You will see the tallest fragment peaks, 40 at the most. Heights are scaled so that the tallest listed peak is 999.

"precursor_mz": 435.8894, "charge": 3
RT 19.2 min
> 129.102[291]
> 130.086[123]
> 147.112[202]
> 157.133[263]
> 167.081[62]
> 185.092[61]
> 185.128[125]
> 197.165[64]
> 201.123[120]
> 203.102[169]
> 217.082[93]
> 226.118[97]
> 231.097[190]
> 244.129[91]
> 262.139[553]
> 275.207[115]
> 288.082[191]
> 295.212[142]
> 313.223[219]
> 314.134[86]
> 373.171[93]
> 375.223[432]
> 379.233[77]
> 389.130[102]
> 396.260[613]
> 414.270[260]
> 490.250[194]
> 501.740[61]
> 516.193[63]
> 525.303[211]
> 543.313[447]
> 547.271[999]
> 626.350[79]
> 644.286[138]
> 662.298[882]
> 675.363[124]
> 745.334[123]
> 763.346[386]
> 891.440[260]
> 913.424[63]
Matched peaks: y5 547.271, y6 662.298, b4-H2O 396.260, y2 262.139, b5 543.313, y3 375.223, y7 763.346, y1-H2O 129.102, internal AL-CO 157.133, b4 414.270, b3 313.223, b5-H2O 525.303, y1 147.112, y4 490.250, internal DGD 288.082, internal TE 231.097, internal TE-CO 203.102, b3-H2O 295.212, y6-H2O 644.286, internal AL 185.128, y1-NH3 130.086, y7-H2O 745.334, internal TDGD 389.130, internal TD 217.082, y7-H2O++ 373.171, y2-H2O 244.129, b6-H2O 626.350, b9-H2O 913.424
Call: KALTETDGDIDK
Chance of being right: 99%
Calculated monoisotopic mass: 1304.6460 Da | Precursor error: +0.3 ppm | Bond coverage: 9 of 11 | Protein: Elongation factor Ts (tsf, P64054) | Position in protein: 25-36 | Residues whose order the peaks leave open: K1-L3

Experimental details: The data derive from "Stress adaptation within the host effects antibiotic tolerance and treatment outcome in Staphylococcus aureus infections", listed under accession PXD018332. The sample material stems from Staphylococcus aureus. Conditions of this sample: extract: insoluble protein fraction, trypsin digest. The peptides come from proteins digested with trypsin. The experiment used Q Exactive as its mass spectrometer.